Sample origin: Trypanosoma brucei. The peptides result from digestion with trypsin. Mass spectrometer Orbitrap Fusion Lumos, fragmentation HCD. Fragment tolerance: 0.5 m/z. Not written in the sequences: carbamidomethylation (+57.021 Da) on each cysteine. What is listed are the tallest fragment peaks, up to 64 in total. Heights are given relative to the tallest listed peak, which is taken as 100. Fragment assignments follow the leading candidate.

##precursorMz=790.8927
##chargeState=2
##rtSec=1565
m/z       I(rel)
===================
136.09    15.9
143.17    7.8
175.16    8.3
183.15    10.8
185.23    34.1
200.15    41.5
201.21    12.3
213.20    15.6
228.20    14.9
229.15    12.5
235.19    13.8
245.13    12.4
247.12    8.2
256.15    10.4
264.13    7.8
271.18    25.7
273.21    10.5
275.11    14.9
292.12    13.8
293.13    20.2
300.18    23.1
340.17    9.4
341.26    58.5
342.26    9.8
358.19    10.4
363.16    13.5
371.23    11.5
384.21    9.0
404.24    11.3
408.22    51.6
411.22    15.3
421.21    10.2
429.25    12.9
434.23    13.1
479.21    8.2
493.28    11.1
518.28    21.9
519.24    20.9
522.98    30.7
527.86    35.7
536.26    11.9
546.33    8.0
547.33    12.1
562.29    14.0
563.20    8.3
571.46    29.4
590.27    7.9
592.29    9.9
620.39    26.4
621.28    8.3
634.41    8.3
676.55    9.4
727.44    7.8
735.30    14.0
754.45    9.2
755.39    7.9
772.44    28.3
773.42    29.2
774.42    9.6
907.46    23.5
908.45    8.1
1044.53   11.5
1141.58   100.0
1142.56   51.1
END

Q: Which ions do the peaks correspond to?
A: y1 = 175.16 | y6 = 620.39 | y7 = 735.30 | y9 = 907.46 | y10 = 1044.53 | y10++ = 522.98 | y11 = 1141.58 | y11++ = 571.46 | b2 = 213.20 | b3 = 341.26 | y5-NH3 = 546.33 | a2 = 185.23 | y6 isotope = 621.28 | y9 isotope = 908.45 | y11 isotope = 1142.56

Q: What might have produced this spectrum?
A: IVQVPHGDDGGETTR
Posterior probability: 99%
Alternative assignments: none

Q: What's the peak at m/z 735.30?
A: Peak m/z 735.30 -> y7: the last 7 residues (DGGETTR), charge 1+.

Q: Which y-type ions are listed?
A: y1, y6, y7, y9, y10 and y11.

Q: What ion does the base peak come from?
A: mz=1141.58; ion=y11; description=the last 11 residues (PHGDDGGETTR), charge 1+

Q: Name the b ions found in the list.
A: b2 and b3.